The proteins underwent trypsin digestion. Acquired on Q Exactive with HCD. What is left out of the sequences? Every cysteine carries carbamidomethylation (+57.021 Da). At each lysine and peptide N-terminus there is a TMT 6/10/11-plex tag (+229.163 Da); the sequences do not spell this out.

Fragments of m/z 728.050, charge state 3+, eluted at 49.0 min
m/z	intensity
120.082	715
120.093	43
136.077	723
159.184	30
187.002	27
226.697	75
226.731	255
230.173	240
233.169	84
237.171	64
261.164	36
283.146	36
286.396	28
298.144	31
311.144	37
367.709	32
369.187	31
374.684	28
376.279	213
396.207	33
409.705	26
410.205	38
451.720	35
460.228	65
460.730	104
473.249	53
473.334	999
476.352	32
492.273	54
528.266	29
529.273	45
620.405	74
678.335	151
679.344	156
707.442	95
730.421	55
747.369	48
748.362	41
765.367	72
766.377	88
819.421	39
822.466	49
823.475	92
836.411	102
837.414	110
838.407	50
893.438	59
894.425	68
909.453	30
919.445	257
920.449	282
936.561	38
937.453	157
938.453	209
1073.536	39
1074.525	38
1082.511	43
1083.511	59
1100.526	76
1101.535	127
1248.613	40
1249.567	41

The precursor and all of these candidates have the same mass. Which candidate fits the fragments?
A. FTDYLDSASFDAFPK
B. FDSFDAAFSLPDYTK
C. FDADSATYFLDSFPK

Final answer: C, FDADSATYFLDSFPK.

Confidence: near certain, 99%
Explained peaks: {"imm. F": 120.08, "imm. Y": 136.08, "whole tag": 230.17, "int FL-CO": 233.17, "y2 2+": 237.17, "int FL": 261.16, "int YF-CO": 283.15, "int YF": 311.14, "y1": 376.28, "y2": 473.33, "b2": 492.27, "y3": 620.41, "b4": 678.34, "y4": 707.44, "b5-H2O": 747.37, "b5-H2O isotope": 748.36, "b5": 765.37, "y5": 822.47, "b6": 836.41, "b6 isotope": 837.41, "b6 2nd isotope": 838.41, "a7": 909.45, "b7-H2O": 919.45, "b7-H2O isotope": 920.45, "b7": 937.45, "b8-H2O": 1082.51, "b8": 1100.53}